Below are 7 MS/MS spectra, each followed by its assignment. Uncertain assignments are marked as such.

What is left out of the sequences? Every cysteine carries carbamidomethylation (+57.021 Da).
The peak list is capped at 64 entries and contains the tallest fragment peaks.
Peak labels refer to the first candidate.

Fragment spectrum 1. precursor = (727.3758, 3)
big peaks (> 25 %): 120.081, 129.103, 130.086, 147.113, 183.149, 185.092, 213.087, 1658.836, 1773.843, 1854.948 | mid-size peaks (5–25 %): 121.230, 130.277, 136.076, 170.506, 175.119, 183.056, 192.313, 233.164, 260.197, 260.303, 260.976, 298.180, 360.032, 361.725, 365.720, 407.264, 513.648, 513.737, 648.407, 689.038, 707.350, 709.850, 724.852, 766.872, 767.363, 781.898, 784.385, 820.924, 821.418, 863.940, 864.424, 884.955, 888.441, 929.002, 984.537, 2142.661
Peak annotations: 147.113 is y1, 260.197 is y2, 407.264 is y3, 648.407 is y5, 707.350 is y11++, 1854.948 is y15, 689.038 is y17+++, 213.087 is b2, 1773.843 is b15, 129.103 is y1-H2O, 130.086 is y1-NH3, 185.092 is a2, 298.180 is a3, 120.081 is imm F
Match: DPLSLIQLINEEELQFLK with a calcium ion in place of two protons (+37.947 Da) (unlocalised)
Confidence: 0.40
Close rivals: none found
Neutral mass: 2179.106 Da

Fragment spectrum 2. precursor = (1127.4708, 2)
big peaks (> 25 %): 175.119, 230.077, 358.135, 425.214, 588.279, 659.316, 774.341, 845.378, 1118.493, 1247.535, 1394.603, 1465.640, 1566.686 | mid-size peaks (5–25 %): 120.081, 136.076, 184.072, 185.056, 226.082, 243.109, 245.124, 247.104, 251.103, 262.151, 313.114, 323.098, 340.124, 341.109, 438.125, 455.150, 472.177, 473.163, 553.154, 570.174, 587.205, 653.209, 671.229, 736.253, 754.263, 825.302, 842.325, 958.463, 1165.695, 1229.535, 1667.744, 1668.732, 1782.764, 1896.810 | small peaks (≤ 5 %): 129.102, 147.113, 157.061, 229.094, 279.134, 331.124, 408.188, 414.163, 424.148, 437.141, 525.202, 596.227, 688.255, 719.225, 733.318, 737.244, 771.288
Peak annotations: 175.119 is y1, 262.151 is y2, 425.214 is y3, 588.279 is y4, 659.316 is y5, 774.341 is y6, 845.378 is y7, 958.463 is y8, 1118.493 is y9, 1247.535 is y10, 1394.603 is y11, 1465.640 is y12, 733.318 is y12++, 1566.686 is y13, 1667.744 is y14, 1782.764 is y15, 1896.810 is y16, 230.077 is b2, 358.135 is b3, 472.177 is b4, 587.205 is b5, 688.255 is b6, 245.124 is y2-NH3, 408.188 is y3-NH3, 1229.535 is y10-H2O, 340.124 is b3-H2O, 341.109 is b3-NH3, 455.150 is b4-NH3, 570.174 is b5-NH3, 671.229 is b6-NH3, 771.288 is b7-H2O, 842.325 is b8-H2O, 243.109 is internal-QN, 251.103 is internal-YS, 313.114 is internal-NDT-H2O, 331.124 is internal-NDT, 414.163 is internal-YYS, 473.163 is internal-N(deam)QND, 120.081 is imm F, 136.076 is imm Y
Match: NN(deam)QNDTTAFECLADAYYSR
Confidence: 0.80
Close rivals: N(deam)NQNDTTAFECLADAYYSR - 0.15
Neutral mass: 2252.927 Da

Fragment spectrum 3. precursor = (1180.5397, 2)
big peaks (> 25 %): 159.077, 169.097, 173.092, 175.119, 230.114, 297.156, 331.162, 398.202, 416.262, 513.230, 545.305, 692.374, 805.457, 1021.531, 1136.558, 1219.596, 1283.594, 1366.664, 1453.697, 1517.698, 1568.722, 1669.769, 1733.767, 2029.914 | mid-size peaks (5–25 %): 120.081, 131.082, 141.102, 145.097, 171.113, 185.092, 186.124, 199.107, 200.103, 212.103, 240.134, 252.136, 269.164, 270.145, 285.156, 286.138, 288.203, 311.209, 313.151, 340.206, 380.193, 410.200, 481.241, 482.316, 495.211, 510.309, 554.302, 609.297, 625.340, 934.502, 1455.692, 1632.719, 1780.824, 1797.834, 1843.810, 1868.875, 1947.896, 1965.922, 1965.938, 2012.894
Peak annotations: 175.119 is y1, 288.203 is y2, 416.262 is y3, 545.305 is y4, 692.374 is y5, 805.457 is y6, 934.502 is y7, 1021.531 is y8, 1136.558 is y9, 1283.594 is y10, 1517.698 is y12, 1632.719 is y13, 1733.767 is y14, 2029.914 is y17, 159.077 is b2, 230.114 is b3, 331.162 is b4, 1219.596 is y10-CH4SO, 1366.664 is y11-CH4SO, 1453.697 is y12-CH4SO, 1568.722 is y13-CH4SO, 1669.769 is y14-CH4SO, 1797.834 is y15-CH4SO, 1843.810 is y15-H2O, 1868.875 is y16-CH4SO, 1965.922 is y17-CH4SO, 2012.894 is y17-NH3, 212.103 is b3-H2O, 313.151 is b4-H2O, 410.200 is b5-H2O, 481.241 is b6-H2O, 609.297 is b7-H2O, 131.082 is a2, 141.102 is internal-PA-CO, 145.097 is internal-AT-CO, 169.097 is internal-PA, 171.113 is internal-TP-CO, 173.092 is internal-AT, 199.107 is internal-TP, 200.103 is internal-AQ, 252.136 is internal-ATP-H2O, 270.145 is internal-ATP, 297.156 is internal-PAQ, 398.202 is internal-TPAQ, 513.230 is internal-PAQTD, 120.081 is imm F
Match: SAATPAQTDSFM(ox)DSELFEQIR
Confidence: 0.99
Close rivals: none found
Neutral mass: 2359.065 Da; Termini: one end was not made by the enzyme

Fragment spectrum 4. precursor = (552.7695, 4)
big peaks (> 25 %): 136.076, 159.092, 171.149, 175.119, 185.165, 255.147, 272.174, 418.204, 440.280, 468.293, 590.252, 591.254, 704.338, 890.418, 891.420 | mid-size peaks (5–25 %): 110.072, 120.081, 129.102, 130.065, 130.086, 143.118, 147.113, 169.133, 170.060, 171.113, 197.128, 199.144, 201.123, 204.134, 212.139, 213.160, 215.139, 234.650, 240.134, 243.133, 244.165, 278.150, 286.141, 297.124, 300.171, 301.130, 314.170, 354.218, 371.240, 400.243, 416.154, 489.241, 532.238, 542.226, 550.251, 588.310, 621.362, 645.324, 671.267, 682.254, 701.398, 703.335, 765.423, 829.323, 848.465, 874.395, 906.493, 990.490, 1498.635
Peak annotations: 175.119 is y1, 272.174 is y2, 371.240 is y3, 468.293 is y4, 234.650 is y4++, 301.130 is b2, 416.154 is b3, 682.254 is b5, 829.323 is b6, 418.204 is b10+++, 1498.635 is b12, 255.147 is y2-NH3, 354.218 is y3-NH3, 542.226 is internal-PPTMD, 671.267 is internal-PPTMDE, 110.072 is imm H, 120.081 is imm F, 136.076 is imm Y
Match: YHN(deam)EHFKPPTMDELPVPR
Confidence: 0.98
Close rivals: none found
Taxon: Spodoptera frugiperda; Neutral mass: 2207.049 Da

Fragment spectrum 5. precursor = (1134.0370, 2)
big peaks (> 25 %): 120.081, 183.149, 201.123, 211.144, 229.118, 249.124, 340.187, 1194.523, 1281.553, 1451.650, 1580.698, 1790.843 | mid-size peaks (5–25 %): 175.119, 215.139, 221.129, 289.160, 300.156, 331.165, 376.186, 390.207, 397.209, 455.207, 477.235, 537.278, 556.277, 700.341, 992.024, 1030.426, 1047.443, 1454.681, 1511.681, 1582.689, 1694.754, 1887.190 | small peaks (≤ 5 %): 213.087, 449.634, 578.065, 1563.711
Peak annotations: 175.119 is y1, 289.160 is y2, 390.207 is y3, 537.278 is y4, 700.341 is y5, 1047.443 is y7, 1194.523 is y8, 1281.553 is y9, 1451.650 is y11, 1580.698 is y12, 1790.843 is y14, 229.118 is b2, 376.186 is b3, 477.235 is b4, 1030.426 is y7-NH3, 556.277 is b5-H2O, 201.123 is a2, 183.149 is internal-PL-CO, 211.144 is internal-PL, 221.129 is internal-FT-CO, 249.124 is internal-FT, 300.156 is internal-LEG, 340.187 is internal-PLE, 397.209 is internal-PLEG, 120.081 is imm F
Match: DLFTPLEGLSFW(diox)EYFTNR
Confidence: 0.90
Close rivals: none found
Neutral mass: 2266.059 Da

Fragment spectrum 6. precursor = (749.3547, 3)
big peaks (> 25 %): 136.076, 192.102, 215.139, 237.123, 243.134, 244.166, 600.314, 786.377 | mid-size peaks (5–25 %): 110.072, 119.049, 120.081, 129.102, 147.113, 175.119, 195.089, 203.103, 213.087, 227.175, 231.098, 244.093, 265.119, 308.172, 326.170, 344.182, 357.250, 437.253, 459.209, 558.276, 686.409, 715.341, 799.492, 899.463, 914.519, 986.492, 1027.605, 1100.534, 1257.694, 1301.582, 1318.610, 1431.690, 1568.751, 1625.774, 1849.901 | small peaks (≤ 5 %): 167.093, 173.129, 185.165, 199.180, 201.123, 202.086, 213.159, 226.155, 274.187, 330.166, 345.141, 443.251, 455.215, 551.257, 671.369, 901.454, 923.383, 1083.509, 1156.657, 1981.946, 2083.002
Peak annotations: 175.119 is y1, 274.187 is y2, 437.253 is y3, 600.314 is y4, 715.341 is y5, 786.377 is y6, 899.463 is y7, 986.492 is y8, 1100.534 is y9, 1318.610 is y10, 1431.690 is y11, 1568.751 is y12, 1625.774 is y13, 1981.946 is y16, 2083.002 is y17, 265.119 is b2, 1083.509 is y9-NH3, 1301.582 is y10-NH3, 1849.901 is y15-NH3, 237.123 is a2, 167.093 is internal-GH-CO, 173.129 is internal-SL-CO, 195.089 is internal-GH, 201.123 is internal-SL, 244.093 is internal-DQ, 308.172 is internal-LGH, 345.141 is internal-TDQ, 110.072 is imm H, 136.076 is imm Y
Match: YTDQLGHLW(diox)NSLADYYVR
Confidence: 0.90
Close rivals: none found
Neutral mass: 2245.042 Da

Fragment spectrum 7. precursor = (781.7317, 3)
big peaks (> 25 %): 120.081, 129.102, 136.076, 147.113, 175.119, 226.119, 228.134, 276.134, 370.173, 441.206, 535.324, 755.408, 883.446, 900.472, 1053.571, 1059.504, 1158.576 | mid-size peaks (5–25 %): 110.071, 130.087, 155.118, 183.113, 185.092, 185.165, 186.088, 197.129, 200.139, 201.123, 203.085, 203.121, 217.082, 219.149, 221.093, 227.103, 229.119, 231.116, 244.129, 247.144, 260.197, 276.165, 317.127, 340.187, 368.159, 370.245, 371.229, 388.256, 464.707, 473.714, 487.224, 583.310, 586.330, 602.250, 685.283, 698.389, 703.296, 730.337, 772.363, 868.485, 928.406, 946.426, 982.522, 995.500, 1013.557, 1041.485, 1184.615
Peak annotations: 147.113 is y1, 260.197 is y2, 388.256 is y3, 535.324 is y4, 698.389 is y5, 755.408 is y6, 868.485 is y7, 1053.571 is y9, 1184.615 is y10, 244.129 is b2, 583.310 is b5, 730.337 is b6, 946.426 is b8, 473.714 is b8++, 1059.504 is b9, 1158.576 is b10, 129.102 is y1-H2O, 130.087 is y1-NH3, 370.245 is y3-H2O, 371.229 is y3-NH3, 226.119 is b2-H2O, 227.103 is b2-NH3, 928.406 is b8-H2O, 464.707 is b8-H2O++, 995.500 is b9-CH4SO, 1041.485 is b9-H2O, 186.088 is internal-AN, 200.139 is internal-NL-CO, 203.085 is internal-MA, 203.121 is internal-VM-CO, 217.082 is internal-DT, 221.093 is internal-GY, 228.134 is internal-NL, 231.116 is internal-VM, 276.134 is internal-FQ, 317.127 is internal-MAN, 340.187 is internal-PEL, 368.159 is internal-GYF, 487.224 is internal-PELM(ox), 602.250 is internal-PELM(ox)D, 703.296 is internal-PELM(ox)DT, 120.081 is imm F, 136.076 is imm Y
Match: DKPELM(ox)DTIVMANLGYFQLK selected as M+1
Confidence: 0.99
Close rivals: none found
Neutral mass: 2342.173 Da (M+1 peak)

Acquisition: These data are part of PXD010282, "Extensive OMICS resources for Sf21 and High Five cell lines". The study covers Spodoptera frugiperda and Trichoplusia ni. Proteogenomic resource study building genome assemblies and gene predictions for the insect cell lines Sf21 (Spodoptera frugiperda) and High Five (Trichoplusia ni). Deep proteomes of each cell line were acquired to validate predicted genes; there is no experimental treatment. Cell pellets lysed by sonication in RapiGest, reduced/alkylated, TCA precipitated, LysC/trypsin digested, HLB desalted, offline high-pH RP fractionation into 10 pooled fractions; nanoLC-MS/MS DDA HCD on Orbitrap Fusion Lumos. The protein sample was treated with trypsin for digestion. The software merged each recognised isotope cluster into one peak at charge 1.